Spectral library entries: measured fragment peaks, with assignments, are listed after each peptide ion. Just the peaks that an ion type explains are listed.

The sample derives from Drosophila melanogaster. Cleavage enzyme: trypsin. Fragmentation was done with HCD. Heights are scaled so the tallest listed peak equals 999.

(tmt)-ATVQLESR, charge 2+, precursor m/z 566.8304
112.0873 <134> [R-NH3 immonium]  158.0927 <297> [y1-NH3]
175.1192 <536> [y1]  230.1702 <485> [whole tag]
245.1248 <189> [y2-NH3]  262.1514 <999> [y2]
273.2121 <124> [a1]  301.2080 <153> [b1]
329.1822 <82> [int TVQ]  374.2610 <69> [a2]
402.2559 <332> [b2]  473.3295 <125> [a3]
501.3246 <481> [b3]  504.2794 <57> [y4]
557.8251 <74> [parent-H2O^2]  601.3888 <109> [a4]
629.3832 <723> [b4]  632.3359 <95> [y5]
714.4724 <89> [a5]  731.4055 <75> [y6]
742.4676 <243> [b5]  832.4543 <224> [y7]
843.5162 <77> [a6]  871.5090 <168> [b6]
Conf.: 99%

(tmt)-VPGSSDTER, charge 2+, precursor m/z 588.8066
112.0873 <54> [R-NH3 immonium]  158.0926 <72> [y1-NH3]
175.1191 <303> [y1]  230.1704 <999> [whole tag]
242.1136 <63> [int PGS]  287.1350 <39> [y2-NH3]
301.2432 <258> [a1]  304.1613 <41> [y2]
329.1454 <27> [int PGSS]  329.2382 <148> [b1]
388.1818 <25> [y3-NH3]  405.2091 <210> [y3]
444.1728 <93> [int PGSSD]  483.3128 <31> [b3]
772.4030 <36> [b6]  848.3745 <185> [y8]
Conf.: 99%

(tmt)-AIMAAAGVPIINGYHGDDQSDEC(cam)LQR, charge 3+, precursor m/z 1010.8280
110.0716 <515> [H immonium]  136.0760 <71> [Y immonium]
175.1194 <160> [y1]  183.1496 <282> [int PI-CO]
195.0881 <49> [int HG]  211.1446 <234> [int PI]
230.1704 <145> [whole tag]  273.2126 <78> [a1]
285.1562 <41> [int ING]  286.1512 <41> [y2-NH3]
301.2076 <199> [b1]  324.2289 <41> [int PII]
386.2972 <65> [a2]  414.2925 <224> [b2]
425.1427 <44> [int HGDD]  495.2934 <42> [int PIING]
545.3335 <231> [b3]  576.2938 <103> [y4]
616.3708 <320> [b4]  687.4080 <402> [b5]
705.3365 <269> [y5]  730.2986 <94> [y12^2]
758.4456 <279> [b6]  815.4672 <999> [b7]
886.5413 <145> [a8]  907.3962 <69> [y7]
914.5359 <571> [b8]  1018.4302 <63> [y8-NH3]
1035.4552 <206> [y8]  1124.6736 <48> [b10]
1150.4824 <161> [y9]  1265.5090 <73> [y10]
1322.5310 <332> [y11]  1459.5903 <123> [y12]
1679.6753 <52> [y14]  1793.7189 <61> [y15]
Conf.: 99%